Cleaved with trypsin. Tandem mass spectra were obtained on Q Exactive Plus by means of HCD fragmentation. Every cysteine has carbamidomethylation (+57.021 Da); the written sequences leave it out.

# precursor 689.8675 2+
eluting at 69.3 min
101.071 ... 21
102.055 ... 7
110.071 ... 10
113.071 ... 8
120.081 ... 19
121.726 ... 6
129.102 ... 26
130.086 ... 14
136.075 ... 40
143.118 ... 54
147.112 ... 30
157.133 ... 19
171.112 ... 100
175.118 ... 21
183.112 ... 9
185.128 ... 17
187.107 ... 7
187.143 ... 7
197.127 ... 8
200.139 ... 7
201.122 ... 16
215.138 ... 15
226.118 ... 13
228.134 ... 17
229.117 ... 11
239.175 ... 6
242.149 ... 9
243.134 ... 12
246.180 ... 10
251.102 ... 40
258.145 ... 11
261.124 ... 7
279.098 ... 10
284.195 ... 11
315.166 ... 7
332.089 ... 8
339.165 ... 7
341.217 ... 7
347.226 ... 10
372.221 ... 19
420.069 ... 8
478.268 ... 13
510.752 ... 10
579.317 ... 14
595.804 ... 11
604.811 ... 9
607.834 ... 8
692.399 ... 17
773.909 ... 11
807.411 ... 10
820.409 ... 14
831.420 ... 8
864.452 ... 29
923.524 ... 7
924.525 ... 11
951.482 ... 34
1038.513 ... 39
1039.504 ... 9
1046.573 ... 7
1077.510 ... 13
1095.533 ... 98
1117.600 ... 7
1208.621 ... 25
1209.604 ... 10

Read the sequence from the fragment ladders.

The precursor at m/z 689.8675, charge 2+, has a neutral mass of 1377.720 Da.

y series (read from the C-terminus; start 19.018, water plus a proton):
y1 147.112: +128.094 = K
y2 246.180: +99.068 = V
y3 347.226: +101.046 = T
y4 478.268: +131.042 = M
y5 579.317: +101.049 = T
y6 692.399: +113.082 = L/I
y8 864.452: +172.053 = possibly D + G
y9 951.482: +87.030 = S
y10 1038.513: +87.031 = S
y11 1095.533: +57.020 = G
y12 1208.621: +113.088 = L/I
Last y ion to whole peptide (MH+): 170.11 = possibly A + V, or G + L/I

b ladder, read from the N-terminal end, beginning with a proton (1.007):
b2 171.112: +170.105 = possibly A + V, or G + L/I
b3 284.195: +113.083 = L/I
b4 341.217: +57.022 = G

So far the sequence reads (170.105 Da)LGSS(172.053 Da)LTMTVK, with masses in place of the unread parts. L is written for L/I.

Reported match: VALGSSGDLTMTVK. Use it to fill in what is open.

170.105 = VA (calculated 170.106)
172.053 = GD (calculated 172.048)
Total: 1377.717 Da calculated, 1377.720 Da from the precursor.

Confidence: almost certain
Fragment ions: y1-H2O 129.102, y1-NH3 130.086, a2 143.118, y1 147.112, int(AL-CO) 157.133, b2 171.112, int(TV-H2O) 183.112, int(AL) 185.128, int(LT-CO) 187.143, int(LT-H2O) 197.127, int(TV) 201.122, int(LT) 215.138, int(DL) 229.117, int(ALG) 242.149, y2 246.180, int(LGS) 258.145, b3 284.195, b4 341.217, y3 347.226, y4 478.268, y10-H2O^2 510.752, y5 579.317, y12-H2O^2 595.804, y12^2 604.811, y6 692.399, y8 864.452, y9 951.482, y10 1038.513, y11 1095.533, y12 1208.621